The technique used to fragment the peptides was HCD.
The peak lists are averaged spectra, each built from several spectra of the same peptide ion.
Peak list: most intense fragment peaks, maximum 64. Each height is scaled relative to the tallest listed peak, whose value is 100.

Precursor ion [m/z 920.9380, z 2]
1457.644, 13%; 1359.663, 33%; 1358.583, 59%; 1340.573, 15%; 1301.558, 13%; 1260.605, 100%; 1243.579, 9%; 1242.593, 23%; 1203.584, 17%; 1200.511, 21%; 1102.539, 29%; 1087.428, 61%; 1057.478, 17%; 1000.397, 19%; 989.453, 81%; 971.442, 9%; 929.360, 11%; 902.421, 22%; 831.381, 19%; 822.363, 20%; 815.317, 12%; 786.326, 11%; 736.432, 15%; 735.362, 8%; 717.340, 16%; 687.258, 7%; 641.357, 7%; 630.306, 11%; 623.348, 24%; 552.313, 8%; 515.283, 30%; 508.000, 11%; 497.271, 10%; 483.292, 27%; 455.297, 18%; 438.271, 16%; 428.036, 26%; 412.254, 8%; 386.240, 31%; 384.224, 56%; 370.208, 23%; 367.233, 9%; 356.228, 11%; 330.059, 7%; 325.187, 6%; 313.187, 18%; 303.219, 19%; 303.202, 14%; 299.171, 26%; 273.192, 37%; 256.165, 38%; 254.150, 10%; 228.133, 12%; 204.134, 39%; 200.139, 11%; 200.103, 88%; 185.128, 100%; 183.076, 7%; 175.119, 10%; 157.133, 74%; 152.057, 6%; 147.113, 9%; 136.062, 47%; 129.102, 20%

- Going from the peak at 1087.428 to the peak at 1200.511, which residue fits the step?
  The match is leucine or isoleucine (L/I): gap 113.083, residue mass 113.084.

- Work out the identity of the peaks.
  147.113 -> y1, 204.134 -> y2, 303.202 -> y3, 815.317 -> y7, 929.360 -> y8, 1000.397 -> y9, 1087.428 -> y10, 1200.511 -> y11, 1301.558 -> y12, 1358.583 -> y13, 1457.644 -> y14, 185.128 -> b2, 256.165 -> b3, 384.224 -> b4, 483.292 -> b5, 641.357 -> b7, 129.102 -> y1-18, 386.240 -> y4-98, 515.283 -> y5-98, 630.306 -> y6-98, 717.340 -> y7-98, 831.381 -> y8-98, 902.421 -> y9-98, 989.453 -> y10-98, 1102.539 -> y11-98, 1203.584 -> y12-98, 1260.605 -> y13-98, 1340.573 -> y13-18, 1359.663 -> y14-98, 623.348 -> b7-18, 736.432 -> b8-18, 157.133 -> a2, 356.228 -> a4, 455.297 -> a5, 200.103 -> int. AQ, 200.139 -> int. QV-28, 228.133 -> int. QV, 299.171 -> int. AQV, 313.187 -> int. IAQ, 412.254 -> int. IAQV

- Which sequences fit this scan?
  {"AIAQVGTISANSDET(ph)VGK": "very strong"}

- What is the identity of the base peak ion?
  m/z 1260.605 is assigned as y13-98, that is, the last 13 residues (GTISANSDETVGK), charge 1+ after loss of phosphoric acid.